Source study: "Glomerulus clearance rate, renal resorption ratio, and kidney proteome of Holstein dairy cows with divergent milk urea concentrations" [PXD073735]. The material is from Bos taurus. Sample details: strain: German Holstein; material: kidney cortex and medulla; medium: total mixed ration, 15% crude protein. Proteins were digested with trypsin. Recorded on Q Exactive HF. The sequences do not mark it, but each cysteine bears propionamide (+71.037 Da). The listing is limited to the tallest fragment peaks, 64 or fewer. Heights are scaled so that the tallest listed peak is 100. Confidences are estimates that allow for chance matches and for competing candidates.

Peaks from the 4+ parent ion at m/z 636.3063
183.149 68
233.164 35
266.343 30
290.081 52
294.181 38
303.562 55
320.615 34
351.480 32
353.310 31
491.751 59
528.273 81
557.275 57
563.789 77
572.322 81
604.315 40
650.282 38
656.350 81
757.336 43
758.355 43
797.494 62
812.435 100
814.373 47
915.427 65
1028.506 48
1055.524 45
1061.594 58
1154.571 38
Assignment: EDRDVAAGTLCDVAGWGVVSHTGR (confidence 90%)
Modified residues: only the fixed ones; Formula: C106H168N34O37S; Monoisotopic mass: 2541.2030 Da; Precursor mass error: -2.7 ppm; Cleavages seen: 9 of 23; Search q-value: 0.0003; From protein: Complement factor D (CFD, Q3T0A3); Precursor neutral mass: 2541.196 Da; Order not fixed by the main ion series: E1-A7, C11-V13, G15-W16, G17-V18, S20-R24
Peak labels: 290.081 -> internal CD | 528.273 -> y10++ | 557.275 -> y5 | 563.789 -> y11++ | 604.315 -> y12-H2O++ | 650.282 -> b12-H2O++ | 656.350 -> y6 | 757.336 -> b7 | 812.435 -> y8 | 814.373 -> b8 | 915.427 -> b9 | 1028.506 -> b10 | 1055.524 -> y10